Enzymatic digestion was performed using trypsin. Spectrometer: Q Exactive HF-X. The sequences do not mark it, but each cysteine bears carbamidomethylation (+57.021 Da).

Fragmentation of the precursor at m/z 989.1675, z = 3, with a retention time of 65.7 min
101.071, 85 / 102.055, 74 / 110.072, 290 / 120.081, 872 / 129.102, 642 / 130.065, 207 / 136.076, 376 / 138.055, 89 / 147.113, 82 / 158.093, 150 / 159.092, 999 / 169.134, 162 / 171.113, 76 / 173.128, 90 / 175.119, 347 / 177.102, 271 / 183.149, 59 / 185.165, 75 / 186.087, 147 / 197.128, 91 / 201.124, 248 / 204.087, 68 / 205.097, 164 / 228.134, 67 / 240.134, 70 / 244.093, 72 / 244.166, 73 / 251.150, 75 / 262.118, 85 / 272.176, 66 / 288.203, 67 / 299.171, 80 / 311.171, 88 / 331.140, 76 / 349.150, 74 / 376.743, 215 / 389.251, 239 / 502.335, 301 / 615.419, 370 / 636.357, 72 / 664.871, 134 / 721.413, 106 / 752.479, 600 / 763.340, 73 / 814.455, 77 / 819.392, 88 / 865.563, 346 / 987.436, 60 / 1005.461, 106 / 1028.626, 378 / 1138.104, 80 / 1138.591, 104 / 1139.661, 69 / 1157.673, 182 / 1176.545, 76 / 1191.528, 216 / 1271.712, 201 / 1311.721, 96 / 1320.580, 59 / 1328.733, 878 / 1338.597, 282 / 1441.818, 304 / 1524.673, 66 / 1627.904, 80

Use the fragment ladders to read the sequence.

The precursor appears at m/z 989.1675 with charge 3+; its neutral mass is 2964.481 Da.

We read the y series from the C-terminus, starting from water plus a proton (19.018):
y1 175.119: +156.101 = R
y2 288.203: +113.084 = L/I
y3 389.251: +101.048 = T
y4 502.335: +113.084 = L/I
y5 615.419: +113.084 = L/I
y6 752.479: +137.060 = H
y7 865.563: +113.084 = L/I
y8 1028.626: +163.063 = Y
y9 1157.673: +129.047 = E
y10 1271.712: +114.039 = N
y11 1328.733: +57.021 = G
y12 1441.818: +113.085 = L/I
y13 1627.904: +186.086 = W
Taking the last y ion from MH+ leaves 1337.58 = an unassigned stretch

Reading from the N-terminal end, the b series starts at a proton (1.007):
b2 205.097: +204.090 = maybe F + G; order not shown
b3 262.118: +57.021 = G
b4 349.150: +87.032 = S
b 1005.461: +656.311 = an unassigned stretch
b 1191.528: +186.067 = maybe W, or A + D, or E + G; order not shown
b 1338.597: +147.069 = F
b 1524.673: +186.076 = W

Partial sequence: {204.090}GS{656.311}{186.067}FWLGNEYLHLLTLR. L = Leu or Ile.

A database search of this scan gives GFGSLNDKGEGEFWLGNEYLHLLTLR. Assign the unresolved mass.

204.090: GF, 204.090 by calculation
656.311: LNDKGE, 656.313 by calculation
186.067: GE, 186.064 by calculation
Calculated mass 2964.477 Da; observed 2964.481 Da.

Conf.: 0.99
Marked peaks: 175.119 [y1+] | 288.203 [y2+] | 389.251 [y3+] | 502.335 [y4+] | 615.419 [y5+] | 752.479 [y6+] | 376.743 [y6++] | 865.563 [y7+] | 1028.626 [y8+] | 1157.673 [y9+] | 1271.712 [y10+] | 636.357 [y10++] | 1328.733 [y11+] | 664.871 [y11++] | 1441.818 [y12+] | 721.413 [y12++] | 1627.904 [y13+] | 814.455 [y13++] | 1138.104 [y19++] | 205.097 [b2+] | 262.118 [b3+] | 349.150 [b4+] | 1005.461 [b10+] | 1191.528 [b12+] | 1338.597 [b13+] | 1524.673 [b14+] | 158.093 [y1-NH3+] | 1139.661 [y9-H2O+] | 331.140 [b4-H2O+] | 1320.580 [b13-H2O+] | 177.102 [a2+] | 171.113 [internal-LG] | 173.128 [internal-SL-CO] | 201.124 [internal-SL] | 228.134 [internal-LN] | 244.093 [internal-NE] | 251.150 [internal-LH] | 102.055 [imm. E] | 110.072 [imm. H] | 120.081 [imm. F] | 136.076 [imm. Y] | 159.092 [imm. W]